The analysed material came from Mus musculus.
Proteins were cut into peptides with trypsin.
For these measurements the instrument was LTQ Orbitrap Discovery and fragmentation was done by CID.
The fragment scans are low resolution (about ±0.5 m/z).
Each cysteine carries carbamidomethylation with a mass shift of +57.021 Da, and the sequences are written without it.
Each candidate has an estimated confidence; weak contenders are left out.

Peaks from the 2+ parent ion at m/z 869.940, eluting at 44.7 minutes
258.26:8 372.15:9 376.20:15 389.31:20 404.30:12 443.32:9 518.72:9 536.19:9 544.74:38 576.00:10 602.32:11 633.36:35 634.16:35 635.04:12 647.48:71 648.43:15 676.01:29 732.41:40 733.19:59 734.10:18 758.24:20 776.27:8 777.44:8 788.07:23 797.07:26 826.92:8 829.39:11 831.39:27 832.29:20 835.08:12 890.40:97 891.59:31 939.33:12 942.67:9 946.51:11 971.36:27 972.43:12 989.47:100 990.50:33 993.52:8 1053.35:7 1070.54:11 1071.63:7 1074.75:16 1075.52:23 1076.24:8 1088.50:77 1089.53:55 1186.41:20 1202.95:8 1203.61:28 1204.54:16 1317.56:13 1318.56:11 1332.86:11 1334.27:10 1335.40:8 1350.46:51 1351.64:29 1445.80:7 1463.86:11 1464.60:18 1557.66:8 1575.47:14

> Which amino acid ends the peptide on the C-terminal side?
K (lysine).

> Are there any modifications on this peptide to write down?
No, none to report.

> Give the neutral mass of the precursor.
1737.865 Da, where the mass equals 2 times (m/z − 1.00728).

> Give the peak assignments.
404.30,y3
647.48,y6
776.27,y7
890.40,y8
989.47,y9
1088.50,y10
544.74,y10 2+
1203.61,y11
602.32,y11 2+
1350.46,y12
676.01,y12 2+
389.31,b3
536.19,b4
1070.54,y10-H2O
372.15,b3-NH3
633.36,b5-H2O
831.39,b7-H2O
946.51,b8-NH3
1075.52,b9-NH3
1317.56,b12-H2O
732.41,b6-H2O or y13 2+
797.07,b14 2+ or y14-H2O 2+
1463.86,y13 or b13
648.43,y6 isotope
891.59,y8 isotope
990.50,y9 isotope
1071.63,y10-H2O isotope
1089.53,y10 isotope
1204.54,y11 isotope
1351.64,y12 isotope

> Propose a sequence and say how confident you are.
1. QFIFDVVNEGGEKEK - 99%

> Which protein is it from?
Ryanodine receptor 2 (Ryr2, E9Q401), residues 4170 to 4184.

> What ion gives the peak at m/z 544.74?
For m/z 544.74, the assignment is y10 2+: the last 10 residues (VVNEGGEKEK), charge 2+.

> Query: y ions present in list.
y3, y6, y7, y8, y9, y10, y11 and y12.

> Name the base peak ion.
That's y9 at m/z 989.47, in other words the last 9 residues (VNEGGEKEK), charge 1+.